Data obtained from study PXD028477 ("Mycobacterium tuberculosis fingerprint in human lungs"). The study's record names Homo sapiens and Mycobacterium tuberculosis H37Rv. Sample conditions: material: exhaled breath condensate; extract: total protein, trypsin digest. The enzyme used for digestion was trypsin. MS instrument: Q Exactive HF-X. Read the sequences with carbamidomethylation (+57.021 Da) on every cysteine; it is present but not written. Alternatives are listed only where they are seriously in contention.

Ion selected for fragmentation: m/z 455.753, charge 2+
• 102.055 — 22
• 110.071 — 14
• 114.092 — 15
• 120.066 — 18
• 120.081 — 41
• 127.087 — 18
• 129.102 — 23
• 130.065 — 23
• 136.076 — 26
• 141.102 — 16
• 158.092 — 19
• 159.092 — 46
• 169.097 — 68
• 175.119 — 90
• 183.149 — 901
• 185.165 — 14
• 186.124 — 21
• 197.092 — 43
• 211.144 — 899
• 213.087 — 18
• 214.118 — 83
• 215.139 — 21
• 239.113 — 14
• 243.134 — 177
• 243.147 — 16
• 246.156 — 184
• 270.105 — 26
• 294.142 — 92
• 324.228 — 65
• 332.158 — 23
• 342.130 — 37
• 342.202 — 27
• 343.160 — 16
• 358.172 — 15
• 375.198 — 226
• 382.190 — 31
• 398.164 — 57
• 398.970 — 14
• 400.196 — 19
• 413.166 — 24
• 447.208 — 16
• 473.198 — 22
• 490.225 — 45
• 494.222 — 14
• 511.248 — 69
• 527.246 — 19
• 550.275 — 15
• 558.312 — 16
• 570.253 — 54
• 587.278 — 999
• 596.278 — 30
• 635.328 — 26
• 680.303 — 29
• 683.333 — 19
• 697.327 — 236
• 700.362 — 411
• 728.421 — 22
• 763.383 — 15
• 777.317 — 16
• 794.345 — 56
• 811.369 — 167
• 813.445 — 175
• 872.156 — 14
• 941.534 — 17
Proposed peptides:
1) PIIPDEAR	0.99
Modifications: none; Calculated monoisotopic mass: 909.4920 Da; Bond coverage: 7 of 7; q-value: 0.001; Species: Mycobacterium tuberculosis; Specificity: one end was not made by the enzyme; Order not fixed by the main ion series: none
Identified fragments: y5 = 587.278, a2 = 183.149, b2 = 211.144, y6 = 700.362, y3 = 375.198, y2 = 246.156, y7 = 813.445, y5²⁺ = 294.142, y1 = 175.119, b3 = 324.228, y5-NH3 = 570.253, y4 = 490.225, int. PDE = 342.130, int. PDEA = 413.166, y4-NH3 = 473.198, imm. E = 102.055, y1-NH3 = 158.092, y6-NH3 = 683.333, int. PD = 213.087, y3-NH3 = 358.172